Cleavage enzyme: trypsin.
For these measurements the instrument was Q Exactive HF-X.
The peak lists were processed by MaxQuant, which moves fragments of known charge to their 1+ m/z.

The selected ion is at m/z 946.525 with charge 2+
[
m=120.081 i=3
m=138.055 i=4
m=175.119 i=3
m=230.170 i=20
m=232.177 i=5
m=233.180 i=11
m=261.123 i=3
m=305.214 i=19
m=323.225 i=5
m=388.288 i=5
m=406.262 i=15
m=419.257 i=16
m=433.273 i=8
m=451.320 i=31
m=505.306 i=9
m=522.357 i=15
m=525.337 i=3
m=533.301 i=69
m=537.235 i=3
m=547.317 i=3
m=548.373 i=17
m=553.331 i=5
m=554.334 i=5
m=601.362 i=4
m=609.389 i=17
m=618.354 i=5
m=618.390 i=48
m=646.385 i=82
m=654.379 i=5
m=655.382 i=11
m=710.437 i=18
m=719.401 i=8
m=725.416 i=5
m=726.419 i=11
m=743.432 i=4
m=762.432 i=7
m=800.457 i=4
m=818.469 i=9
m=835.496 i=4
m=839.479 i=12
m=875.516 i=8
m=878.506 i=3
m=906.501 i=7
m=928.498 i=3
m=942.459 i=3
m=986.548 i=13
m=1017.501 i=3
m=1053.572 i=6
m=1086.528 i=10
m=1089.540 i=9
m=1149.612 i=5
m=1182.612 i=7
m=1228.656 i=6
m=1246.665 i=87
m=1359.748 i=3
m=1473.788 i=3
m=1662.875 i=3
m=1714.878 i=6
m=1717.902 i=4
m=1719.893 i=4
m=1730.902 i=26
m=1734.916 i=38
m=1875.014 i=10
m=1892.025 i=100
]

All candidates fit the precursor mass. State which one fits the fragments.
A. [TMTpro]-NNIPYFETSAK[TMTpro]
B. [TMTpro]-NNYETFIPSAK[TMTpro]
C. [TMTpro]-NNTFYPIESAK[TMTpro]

The answer is [TMTpro]-NNIPYFETSAK[TMTpro], option A.

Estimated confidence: 99%
Fragment assignments:
| m/z | ion |
|---|---|
| 120.081 | imm. F |
| 261.123 | int(PY) |
| 305.214 | cleaved tag |
| 419.257 | b1 |
| 451.320 | y1 |
| 505.306 | a2 |
| 522.357 | y2 |
| 533.301 | b2 |
| 537.235 | int(PYFE) |
| 609.389 | y3 |
| 618.390 | a3 |
| 646.385 | b3 |
| 710.437 | y4 |
| 743.432 | b4 |
| 839.479 | y5 |
| 878.506 | a5 |
| 906.501 | b5 |
| 986.548 | y6 |
| 1053.572 | b6 |
| 1149.612 | y7 |
| 1182.612 | b7 |
| 1228.656 | y8-H2O |
| 1246.665 | y8 |
| 1359.748 | y9 |
| 1473.788 | y10 |